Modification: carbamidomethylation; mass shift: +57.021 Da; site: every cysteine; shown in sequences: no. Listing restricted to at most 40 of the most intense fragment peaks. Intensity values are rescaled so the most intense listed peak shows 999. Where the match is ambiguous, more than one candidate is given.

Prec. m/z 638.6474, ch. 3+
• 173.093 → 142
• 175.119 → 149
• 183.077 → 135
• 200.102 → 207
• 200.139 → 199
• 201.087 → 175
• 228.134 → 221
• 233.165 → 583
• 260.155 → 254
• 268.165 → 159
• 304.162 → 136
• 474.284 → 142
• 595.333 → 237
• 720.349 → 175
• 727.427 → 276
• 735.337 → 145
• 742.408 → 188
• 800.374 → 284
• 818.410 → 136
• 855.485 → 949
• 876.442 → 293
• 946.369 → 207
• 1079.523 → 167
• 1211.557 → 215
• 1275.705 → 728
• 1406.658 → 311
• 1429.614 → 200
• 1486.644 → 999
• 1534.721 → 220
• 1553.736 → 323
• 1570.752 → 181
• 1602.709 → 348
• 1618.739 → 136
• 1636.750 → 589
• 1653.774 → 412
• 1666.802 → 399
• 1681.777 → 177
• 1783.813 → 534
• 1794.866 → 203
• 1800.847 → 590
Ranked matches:
1) IFGRPGVQLTACHDNQT (confidence 99%)
PTMs: only the fixed ones; Molecular formula: C81H128N26O26S; Calculated monoisotopic mass: 1912.9214 Da; Share of listed intensity explained: 45%; Cleavages seen: 8 of 16; From protein: Lethal giant larvae homologue 2 domain-containing protein (NEMVEDRAFT_v1g85009, A7RKR7); Taxon: Nematostella vectensis; Measured neutral mass: 1912.920 Da
Interpreted peaks:
* 173.093 = int TA
* 200.139 = int VQ-CO
* 228.134 = int VQ
* 233.165 = a2
* 474.284 = b4
* 727.427 = b7
* 855.485 = b8
* 946.369 = y8
* 1636.750 = y15-NH3
* 1653.774 = y15
* 1666.802 = b15
* 1783.813 = y16-NH3
* 1794.866 = b16
* 1800.847 = y16

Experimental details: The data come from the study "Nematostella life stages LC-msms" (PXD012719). Taxon: Nematostella vectensis. Enzyme used for proteolysis: trypsin. The peptides were measured on Q Exactive. Fragments with a clear isotope pattern were recalculated as singly charged ions.